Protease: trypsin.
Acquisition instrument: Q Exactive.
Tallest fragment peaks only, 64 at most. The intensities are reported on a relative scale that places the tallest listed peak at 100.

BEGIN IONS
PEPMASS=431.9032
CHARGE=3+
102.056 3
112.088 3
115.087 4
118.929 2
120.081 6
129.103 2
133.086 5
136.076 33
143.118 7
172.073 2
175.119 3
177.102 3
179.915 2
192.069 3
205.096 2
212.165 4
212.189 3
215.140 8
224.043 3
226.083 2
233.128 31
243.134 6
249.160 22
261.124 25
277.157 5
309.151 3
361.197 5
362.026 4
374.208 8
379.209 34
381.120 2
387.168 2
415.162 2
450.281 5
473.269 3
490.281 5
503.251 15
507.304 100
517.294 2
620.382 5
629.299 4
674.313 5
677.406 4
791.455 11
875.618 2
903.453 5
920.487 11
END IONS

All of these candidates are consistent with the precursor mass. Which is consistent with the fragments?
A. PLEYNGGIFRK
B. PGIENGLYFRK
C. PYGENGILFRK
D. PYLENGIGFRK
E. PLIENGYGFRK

Choice D (PYLENGIGFRK).

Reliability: high
Fragment assignments: 102.056 is E immonium; 112.088 is R-NH3 immonium; 120.081 is F immonium; 129.103 is y(1)-H2O; 136.076 is Y immonium; 172.073 is int(NG); 177.102 is int(GF-CO); 205.096 is int(GF); 215.140 is int(LE-CO); 233.128 is a(2); 243.134 is int(LE); 249.160 is int(YL-CO); 261.124 is b(2); 277.157 is int(YL); 361.197 is int(GFR); 374.208 is b(3); 450.281 is y(3); 490.281 is y(4)-NH3; 503.251 is b(4); 507.304 is y(4); 517.294 is y(9)²⁺; 620.382 is y(5); 674.313 is b(6); 677.406 is y(6); 791.455 is y(7); 903.453 is y(8)-NH3; 920.487 is y(8)